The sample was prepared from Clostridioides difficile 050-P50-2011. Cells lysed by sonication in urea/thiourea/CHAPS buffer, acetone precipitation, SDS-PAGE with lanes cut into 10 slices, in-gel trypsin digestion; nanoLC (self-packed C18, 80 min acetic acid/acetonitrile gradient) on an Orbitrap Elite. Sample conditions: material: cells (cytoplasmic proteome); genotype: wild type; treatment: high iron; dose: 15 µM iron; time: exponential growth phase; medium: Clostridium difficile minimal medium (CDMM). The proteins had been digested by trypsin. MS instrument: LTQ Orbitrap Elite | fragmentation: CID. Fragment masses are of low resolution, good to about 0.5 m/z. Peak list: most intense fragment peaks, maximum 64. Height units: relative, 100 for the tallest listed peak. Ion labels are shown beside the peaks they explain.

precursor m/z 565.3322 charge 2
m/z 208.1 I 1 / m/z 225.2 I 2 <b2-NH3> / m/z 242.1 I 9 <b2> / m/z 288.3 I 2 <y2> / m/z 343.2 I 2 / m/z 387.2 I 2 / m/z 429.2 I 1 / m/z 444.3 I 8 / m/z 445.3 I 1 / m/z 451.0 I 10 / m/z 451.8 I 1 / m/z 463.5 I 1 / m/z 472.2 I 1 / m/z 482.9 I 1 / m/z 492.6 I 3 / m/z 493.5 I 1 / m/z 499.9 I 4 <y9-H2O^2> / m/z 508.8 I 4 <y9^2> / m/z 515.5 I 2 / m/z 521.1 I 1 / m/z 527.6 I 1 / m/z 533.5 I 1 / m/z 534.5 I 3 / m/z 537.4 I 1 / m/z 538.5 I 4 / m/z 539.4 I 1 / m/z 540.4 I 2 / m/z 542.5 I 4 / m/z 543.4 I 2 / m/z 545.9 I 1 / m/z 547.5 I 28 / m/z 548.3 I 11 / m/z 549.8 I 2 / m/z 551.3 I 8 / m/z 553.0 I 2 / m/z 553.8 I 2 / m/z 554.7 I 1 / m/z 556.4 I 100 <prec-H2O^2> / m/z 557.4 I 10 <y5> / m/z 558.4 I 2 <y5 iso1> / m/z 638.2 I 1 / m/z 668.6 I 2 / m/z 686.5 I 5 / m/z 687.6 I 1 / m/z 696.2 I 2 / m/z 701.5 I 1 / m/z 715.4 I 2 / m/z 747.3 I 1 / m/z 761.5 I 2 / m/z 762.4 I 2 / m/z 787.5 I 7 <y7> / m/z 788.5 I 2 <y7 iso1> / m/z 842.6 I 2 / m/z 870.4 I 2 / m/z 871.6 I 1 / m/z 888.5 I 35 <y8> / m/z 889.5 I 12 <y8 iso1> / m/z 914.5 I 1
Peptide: LQTTELGVIR
ID confidence: 99%
PTMs: none | Chemical formula: C49H88N14O16 | Precursor error: -0.4 ppm | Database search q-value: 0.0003 | Protein match: Protein of uncharacterized function (DUF3781) (NCTC13307_04177, A0A381KK94) | Measured neutral mass: 1128.650 Da | Stretches of unproven order: T4-E5, L6-V8, I9-R10